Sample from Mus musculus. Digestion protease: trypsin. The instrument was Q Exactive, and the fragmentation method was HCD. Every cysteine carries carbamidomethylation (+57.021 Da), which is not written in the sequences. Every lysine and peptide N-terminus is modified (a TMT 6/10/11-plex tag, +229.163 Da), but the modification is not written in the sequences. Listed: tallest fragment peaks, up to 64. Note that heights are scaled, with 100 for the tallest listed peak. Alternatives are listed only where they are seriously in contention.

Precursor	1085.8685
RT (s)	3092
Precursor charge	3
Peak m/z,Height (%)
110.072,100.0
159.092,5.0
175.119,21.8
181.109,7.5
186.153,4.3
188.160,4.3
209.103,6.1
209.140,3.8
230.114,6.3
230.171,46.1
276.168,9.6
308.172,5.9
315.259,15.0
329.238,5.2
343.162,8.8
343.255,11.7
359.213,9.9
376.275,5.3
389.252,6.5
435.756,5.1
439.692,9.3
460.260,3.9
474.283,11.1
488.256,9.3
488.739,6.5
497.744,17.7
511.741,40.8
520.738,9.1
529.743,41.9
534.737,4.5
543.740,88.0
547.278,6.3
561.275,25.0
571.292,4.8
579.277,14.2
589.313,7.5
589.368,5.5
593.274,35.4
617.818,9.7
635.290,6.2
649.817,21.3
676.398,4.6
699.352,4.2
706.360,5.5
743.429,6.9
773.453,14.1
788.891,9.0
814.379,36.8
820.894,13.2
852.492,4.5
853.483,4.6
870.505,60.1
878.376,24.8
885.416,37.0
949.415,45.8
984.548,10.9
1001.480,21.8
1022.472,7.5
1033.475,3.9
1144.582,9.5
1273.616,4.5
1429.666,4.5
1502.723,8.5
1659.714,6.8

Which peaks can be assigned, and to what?
175.119 [y1 +R] | 276.168 [y2 +T] | 389.252 [y3 +I] | 589.368 [y5 +SL] | 676.398 [y6 +S] | 773.453 [y7 +P] | 870.505 [y8 +P] | 435.756 [y8^2] | 984.548 [y9 +N] | 1144.582 [y10 +C] | 1273.616 [y11 +E] | 1502.723 [y13 +TQ] | 359.213 [b1 +E] | 488.256 [b2 +E] | 635.290 [b3 +M(ox)] | 878.376 [b5 +QD] | 949.415 [b6 +A] | 543.740 [b7^2 +H] | 593.274 [b8^2 +V] | 649.817 [b9^2 +I] | 706.360 [b10^2 +L] | 820.894 [b12^2 +ND] | 852.492 [y8-18] | 853.483 [y8-17] | 571.292 [b3-64] | 699.352 [b4-64] | 814.379 [b5-64] | 885.416 [b6-64] | 1022.472 [b7-64] | 534.737 [b7-18^2] | 460.260 [a2] | 181.109 [internal AH-28] | 209.103 [internal AH] | 230.114 [internal TQ] | 308.172 [internal AHV] | 343.162 [internal LND] | 110.072 [immonium H] | 230.171 [cleaved tag]

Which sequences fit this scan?
1. EEM(ox)QDAHVILNDITQECNPPSSLITR [high, 99%]

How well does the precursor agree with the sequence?
m/z (calc) = 1085.8656; error = +2.7 ppm.

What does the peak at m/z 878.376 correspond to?
Ion b5 is the peak at m/z 878.376: the first 5 residues (EEMQD), charge 1+.

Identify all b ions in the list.
b1, b2, b3, b5, b6, b7, b8, b9, b10 and b12.

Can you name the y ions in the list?
y1, y2, y3, y5, y6, y7, y8, y9, y10, y11 and y13.